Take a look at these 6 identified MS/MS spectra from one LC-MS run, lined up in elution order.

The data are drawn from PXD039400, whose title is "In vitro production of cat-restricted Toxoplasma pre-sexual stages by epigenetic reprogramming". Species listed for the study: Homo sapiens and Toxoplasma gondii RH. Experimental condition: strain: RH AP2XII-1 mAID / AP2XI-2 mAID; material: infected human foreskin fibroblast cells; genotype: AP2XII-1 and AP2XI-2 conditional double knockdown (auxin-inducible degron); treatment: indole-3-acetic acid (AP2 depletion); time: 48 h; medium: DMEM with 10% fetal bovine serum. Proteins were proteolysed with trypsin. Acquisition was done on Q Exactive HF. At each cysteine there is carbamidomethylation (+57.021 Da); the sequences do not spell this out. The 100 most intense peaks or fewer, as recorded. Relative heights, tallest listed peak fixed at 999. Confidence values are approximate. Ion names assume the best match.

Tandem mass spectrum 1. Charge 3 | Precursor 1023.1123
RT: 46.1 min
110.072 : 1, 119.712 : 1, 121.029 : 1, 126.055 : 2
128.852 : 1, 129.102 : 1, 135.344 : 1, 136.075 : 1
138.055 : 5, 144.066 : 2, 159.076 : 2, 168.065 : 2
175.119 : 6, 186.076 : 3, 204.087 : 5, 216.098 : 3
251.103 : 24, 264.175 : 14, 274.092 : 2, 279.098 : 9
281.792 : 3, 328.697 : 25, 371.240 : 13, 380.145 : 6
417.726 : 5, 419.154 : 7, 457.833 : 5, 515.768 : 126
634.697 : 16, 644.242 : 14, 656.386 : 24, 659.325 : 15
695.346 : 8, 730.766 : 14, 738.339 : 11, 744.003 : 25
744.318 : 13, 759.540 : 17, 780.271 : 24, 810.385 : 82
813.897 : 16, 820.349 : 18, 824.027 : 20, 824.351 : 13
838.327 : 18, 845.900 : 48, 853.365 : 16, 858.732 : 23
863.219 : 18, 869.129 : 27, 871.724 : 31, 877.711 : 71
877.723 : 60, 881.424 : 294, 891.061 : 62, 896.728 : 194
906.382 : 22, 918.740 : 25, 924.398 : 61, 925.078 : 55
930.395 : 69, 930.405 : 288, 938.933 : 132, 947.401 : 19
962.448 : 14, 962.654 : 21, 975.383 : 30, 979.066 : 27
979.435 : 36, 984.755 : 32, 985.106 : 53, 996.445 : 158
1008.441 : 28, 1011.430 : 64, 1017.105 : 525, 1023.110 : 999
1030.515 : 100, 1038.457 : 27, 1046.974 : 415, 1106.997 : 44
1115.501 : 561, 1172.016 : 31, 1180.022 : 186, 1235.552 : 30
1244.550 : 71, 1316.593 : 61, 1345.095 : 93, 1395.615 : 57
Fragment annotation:
- y_1, 175.119
- y_3, 371.240
- y_4(2+), 264.175
- y_5, 656.386
- y_5(2+), 328.697
- y_9, 1030.515
- y_9(2+), 515.768
- y_12(2+), 659.325
- y_16(2+), 810.385
- y_17(2+), 845.900
- y_18(2+), 881.424
- y_19(2+), 938.933
- y_20(2+), 996.445
- y_21(2+), 1046.974
- y_22(2+), 1115.501
- y_23(2+), 1180.022
- y_27(3+), 896.728
- b_2, 279.098
- b_3, 380.145
- b_8, 838.327
- b_9, 975.383
- y_21-17(2+), 1038.457
- y_22-17(2+), 1106.997
- y_24-17(2+), 1235.552
- b_4-18, 419.154
- a_2, 251.103
- precursor-18(3+), 1017.105
- precursor(3+), 1023.110
- internal-TG, 159.076
- internal-SQ, 216.098
- immonium H, 110.072
- immonium Y, 136.075
Putative peptide: DYTGGSQEHTDDAAGSSAATDSSAEERPVR (near certain, 99%)
Modified residues: none; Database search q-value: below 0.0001; Taxon: Toxoplasma gondii

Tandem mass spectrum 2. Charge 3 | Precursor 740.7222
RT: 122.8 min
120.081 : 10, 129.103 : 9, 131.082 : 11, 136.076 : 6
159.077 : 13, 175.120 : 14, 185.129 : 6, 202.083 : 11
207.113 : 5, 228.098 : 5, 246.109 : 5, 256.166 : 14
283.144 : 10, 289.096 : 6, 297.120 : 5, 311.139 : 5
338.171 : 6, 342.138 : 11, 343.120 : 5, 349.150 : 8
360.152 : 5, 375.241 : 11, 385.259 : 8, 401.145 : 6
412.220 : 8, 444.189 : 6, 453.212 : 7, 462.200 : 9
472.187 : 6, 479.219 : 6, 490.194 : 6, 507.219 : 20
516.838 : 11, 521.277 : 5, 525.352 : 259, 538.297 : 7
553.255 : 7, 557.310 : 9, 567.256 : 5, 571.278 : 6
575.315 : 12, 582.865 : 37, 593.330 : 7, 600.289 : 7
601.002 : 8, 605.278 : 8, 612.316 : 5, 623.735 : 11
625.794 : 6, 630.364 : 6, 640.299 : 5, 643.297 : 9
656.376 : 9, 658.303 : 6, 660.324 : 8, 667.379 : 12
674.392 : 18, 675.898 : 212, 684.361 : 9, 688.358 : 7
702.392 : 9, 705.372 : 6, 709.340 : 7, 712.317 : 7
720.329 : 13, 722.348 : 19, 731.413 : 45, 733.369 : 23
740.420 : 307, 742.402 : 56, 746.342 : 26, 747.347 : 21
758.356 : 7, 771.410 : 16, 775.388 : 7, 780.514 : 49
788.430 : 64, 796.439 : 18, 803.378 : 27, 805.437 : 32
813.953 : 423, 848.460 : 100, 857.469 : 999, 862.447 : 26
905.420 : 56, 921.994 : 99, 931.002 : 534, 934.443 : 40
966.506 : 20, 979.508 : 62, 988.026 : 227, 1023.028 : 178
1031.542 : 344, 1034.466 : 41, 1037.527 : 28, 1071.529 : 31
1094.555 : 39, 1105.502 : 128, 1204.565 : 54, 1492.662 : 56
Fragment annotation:
- y_1, 175.120
- y_3, 385.259
- y_7, 780.514
- y_9(2+), 525.352
- y_10(2+), 582.865
- y_12(2+), 675.898
- y_14(2+), 813.953
- y_15(2+), 857.469
- y_16(2+), 931.002
- y_17(2+), 988.026
- y_18(2+), 1031.542
- b_2, 159.077
- b_3, 246.109
- b_4, 360.152
- b_5, 507.219
- y_9-17(2+), 516.838
- y_12-17(2+), 667.379
- y_13-18(2+), 731.413
- y_14-17(2+), 805.437
- y_15-18(2+), 848.460
- y_16-18(2+), 921.994
- y_17-17(2+), 979.508
- y_18-17(2+), 1023.028
- b_3-18, 228.098
- b_4-18, 342.138
- b_5-17, 490.194
- b_13-17(2+), 712.317
- a_2, 131.082
- internal-SN, 202.083
- internal-SNF, 349.150
- immonium F, 120.081
Putative peptide: SASNFSFEGEDIRGPIKPLR (near certain, 99%)
Modified residues: none; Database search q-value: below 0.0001; Taxon: Toxoplasma gondii

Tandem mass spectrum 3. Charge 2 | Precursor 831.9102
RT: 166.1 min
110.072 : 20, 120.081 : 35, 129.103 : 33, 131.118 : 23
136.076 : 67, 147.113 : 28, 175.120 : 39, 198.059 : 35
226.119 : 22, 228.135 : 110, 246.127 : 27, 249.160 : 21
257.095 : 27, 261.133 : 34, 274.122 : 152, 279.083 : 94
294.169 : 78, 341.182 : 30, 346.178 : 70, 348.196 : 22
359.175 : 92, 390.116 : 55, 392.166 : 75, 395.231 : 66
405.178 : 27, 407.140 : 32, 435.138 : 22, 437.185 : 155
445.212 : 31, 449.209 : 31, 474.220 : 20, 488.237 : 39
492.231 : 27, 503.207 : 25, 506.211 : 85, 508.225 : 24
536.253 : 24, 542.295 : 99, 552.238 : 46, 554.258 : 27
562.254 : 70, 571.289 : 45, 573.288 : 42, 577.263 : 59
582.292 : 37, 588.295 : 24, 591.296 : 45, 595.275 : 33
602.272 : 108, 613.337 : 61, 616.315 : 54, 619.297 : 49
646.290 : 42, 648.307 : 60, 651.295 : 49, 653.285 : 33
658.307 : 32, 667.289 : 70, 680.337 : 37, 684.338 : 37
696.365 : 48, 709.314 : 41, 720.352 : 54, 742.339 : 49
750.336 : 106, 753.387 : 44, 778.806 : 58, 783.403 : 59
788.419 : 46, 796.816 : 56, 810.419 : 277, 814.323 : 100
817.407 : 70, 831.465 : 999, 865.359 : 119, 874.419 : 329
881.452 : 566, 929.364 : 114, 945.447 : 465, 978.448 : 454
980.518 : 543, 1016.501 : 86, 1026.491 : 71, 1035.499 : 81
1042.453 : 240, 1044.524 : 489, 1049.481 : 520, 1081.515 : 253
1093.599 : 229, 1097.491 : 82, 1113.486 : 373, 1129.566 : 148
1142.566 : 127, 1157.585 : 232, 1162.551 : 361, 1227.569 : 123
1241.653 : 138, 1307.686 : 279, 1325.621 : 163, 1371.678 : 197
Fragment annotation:
- y_1, 147.113
- y_3, 395.231
- y_4, 542.295
- y_5, 613.337
- y_7, 817.407
- y_8, 874.419
- y_9, 945.447
- y_10, 1044.524
- y_11, 1157.585
- b_2, 228.135
- b_3, 359.175
- b_4, 506.211
- b_5, 619.297
- y_1-18, 129.103
- y_8-64, 810.419
- y_9-64, 881.452
- y_10-64, 980.518
- y_10-18, 1026.491
- y_13-64, 1371.678
- b_5-17, 602.272
- internal-MM[+15.9949]I, 392.166
- internal-QMM[+15.9949], 407.140
- immonium F, 120.081
Putative peptide: VQMM[+15.9949]IVAGGM[+15.9949]AFTFK (near certain, 98%)
Modified residues: oxidation on M4 and oxidation on M10; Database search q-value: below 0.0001; Taxon: Toxoplasma gondii
Likely co-fragmented peptide: LCYIALDFDEEM[+15.9949]K, charge 2, m/z 831.88; its peaks: b_2 274.122, b_3 437.185, y_4 552.238, y_7 929.364, y_9 1113.486

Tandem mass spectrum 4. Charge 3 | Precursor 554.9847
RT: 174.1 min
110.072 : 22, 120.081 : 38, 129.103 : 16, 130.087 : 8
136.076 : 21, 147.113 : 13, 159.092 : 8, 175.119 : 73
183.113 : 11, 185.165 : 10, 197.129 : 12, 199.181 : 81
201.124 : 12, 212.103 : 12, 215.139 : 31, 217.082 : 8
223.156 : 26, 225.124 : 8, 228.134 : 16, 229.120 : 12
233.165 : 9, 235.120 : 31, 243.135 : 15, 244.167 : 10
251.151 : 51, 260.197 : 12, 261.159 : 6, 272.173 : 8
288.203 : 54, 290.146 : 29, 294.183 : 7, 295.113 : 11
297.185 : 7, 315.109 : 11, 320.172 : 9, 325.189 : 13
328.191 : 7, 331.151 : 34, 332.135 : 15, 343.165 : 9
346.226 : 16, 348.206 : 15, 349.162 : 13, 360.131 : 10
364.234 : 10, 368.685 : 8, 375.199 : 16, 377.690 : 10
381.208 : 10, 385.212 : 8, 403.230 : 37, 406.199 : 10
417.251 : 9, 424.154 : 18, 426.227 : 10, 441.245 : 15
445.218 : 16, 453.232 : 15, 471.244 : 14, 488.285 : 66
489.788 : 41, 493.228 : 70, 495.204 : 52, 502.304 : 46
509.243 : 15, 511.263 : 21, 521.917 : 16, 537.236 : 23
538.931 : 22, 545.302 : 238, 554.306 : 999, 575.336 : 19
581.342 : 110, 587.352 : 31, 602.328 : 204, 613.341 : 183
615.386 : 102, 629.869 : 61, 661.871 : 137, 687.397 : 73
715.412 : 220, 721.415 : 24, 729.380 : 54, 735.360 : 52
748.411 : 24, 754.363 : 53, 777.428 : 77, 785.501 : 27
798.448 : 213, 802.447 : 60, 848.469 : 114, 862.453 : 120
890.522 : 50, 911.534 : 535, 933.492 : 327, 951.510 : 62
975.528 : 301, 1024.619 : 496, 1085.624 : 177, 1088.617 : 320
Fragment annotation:
- y_1, 175.119
- y_2, 288.203
- y_3, 417.251
- y_4, 545.302
- y_5, 602.328
- y_6, 715.412
- y_7, 862.453
- y_8, 975.528
- y_9, 1088.617
- y_10(2+), 613.341
- y_11(2+), 661.871
- b_5, 575.336
- y_7-64, 798.448
- y_8-64, 911.534
- y_9-64, 1024.619
- y_10-64(2+), 581.342
- y_11-64(2+), 629.869
- a_2, 199.181
- internal-INP, 325.189
- internal-PHL, 348.206
- internal-NPH, 349.162
- internal-HLL, 364.234
- immonium H, 110.072
Putative peptide: LINPHLLM[+15.9949]LGQELR (near certain, 99%)
Modified residues: oxidation on M8; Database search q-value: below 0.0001; Taxon: Toxoplasma gondii

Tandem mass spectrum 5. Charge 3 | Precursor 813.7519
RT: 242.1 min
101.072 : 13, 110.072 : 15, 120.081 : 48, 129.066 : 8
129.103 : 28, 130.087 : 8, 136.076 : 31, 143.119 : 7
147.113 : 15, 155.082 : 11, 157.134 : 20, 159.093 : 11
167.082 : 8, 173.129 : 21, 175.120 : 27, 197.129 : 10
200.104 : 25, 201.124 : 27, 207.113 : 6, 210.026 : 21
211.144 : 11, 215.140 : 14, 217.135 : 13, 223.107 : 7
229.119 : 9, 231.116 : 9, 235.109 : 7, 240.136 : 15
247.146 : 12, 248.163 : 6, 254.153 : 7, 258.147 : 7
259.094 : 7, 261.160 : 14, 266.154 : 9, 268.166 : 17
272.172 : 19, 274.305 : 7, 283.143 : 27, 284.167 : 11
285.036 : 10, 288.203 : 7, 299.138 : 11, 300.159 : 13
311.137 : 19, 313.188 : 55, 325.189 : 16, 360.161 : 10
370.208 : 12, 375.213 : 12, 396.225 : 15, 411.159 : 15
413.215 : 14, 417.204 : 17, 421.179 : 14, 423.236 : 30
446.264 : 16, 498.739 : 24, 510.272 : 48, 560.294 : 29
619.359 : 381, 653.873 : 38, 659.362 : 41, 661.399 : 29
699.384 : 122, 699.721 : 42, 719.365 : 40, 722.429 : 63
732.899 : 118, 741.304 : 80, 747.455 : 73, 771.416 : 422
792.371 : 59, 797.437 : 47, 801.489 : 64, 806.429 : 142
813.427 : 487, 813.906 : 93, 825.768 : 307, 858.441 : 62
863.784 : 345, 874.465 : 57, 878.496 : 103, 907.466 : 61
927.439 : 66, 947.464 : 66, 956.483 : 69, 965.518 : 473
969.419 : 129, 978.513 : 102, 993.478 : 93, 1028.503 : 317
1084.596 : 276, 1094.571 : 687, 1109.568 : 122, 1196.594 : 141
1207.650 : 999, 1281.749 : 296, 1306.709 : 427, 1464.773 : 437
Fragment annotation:
- y_1, 175.120
- y_3, 423.236
- y_5, 619.359
- y_6, 747.455
- y_7, 878.496
- y_8, 965.518
- y_9, 1094.571
- y_10, 1207.650
- y_11, 1306.709
- y_11(2+), 653.873
- y_13, 1464.773
- y_13(2+), 732.899
- y_14(2+), 806.429
- y_16(2+), 907.466
- y_19(2+), 1028.503
- b_3, 313.188
- y_14-18(2+), 797.437
- a_2, 157.134
- internal-AG, 129.066
- internal-TV-28, 173.129
- internal-PV, 197.129
- internal-AQ, 200.104
- internal-TV, 201.124
- internal-GTV-18, 240.136
- internal-VF, 247.146
- internal-GTV, 258.147
- immonium Q, 101.072
- immonium F, 120.081
Putative peptide: LAQAGANSDFGTVLESMKPVFTR (near certain, 99%)
Modified residues: none; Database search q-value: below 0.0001

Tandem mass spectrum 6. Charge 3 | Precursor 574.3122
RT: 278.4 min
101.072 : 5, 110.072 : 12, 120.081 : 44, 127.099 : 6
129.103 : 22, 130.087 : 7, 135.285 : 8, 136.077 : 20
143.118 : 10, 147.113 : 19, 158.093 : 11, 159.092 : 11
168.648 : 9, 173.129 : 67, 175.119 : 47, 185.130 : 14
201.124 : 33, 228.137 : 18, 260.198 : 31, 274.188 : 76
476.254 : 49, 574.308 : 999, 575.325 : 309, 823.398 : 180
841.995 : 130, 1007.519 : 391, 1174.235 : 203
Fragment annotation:
- y_1, 175.119
- y_2, 274.188
- y_7, 823.398
- y_9, 1007.519
- b_2, 201.124
- y_1-17, 158.093
- a_2, 173.129
- precursor(3+), 574.308
- internal-LA, 185.130
Putative peptide: SITLAEVALSM[+15.9949]ISDVR (very likely, 90%)
Modified residues: oxidation on M11; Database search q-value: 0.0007; Taxon: Toxoplasma gondii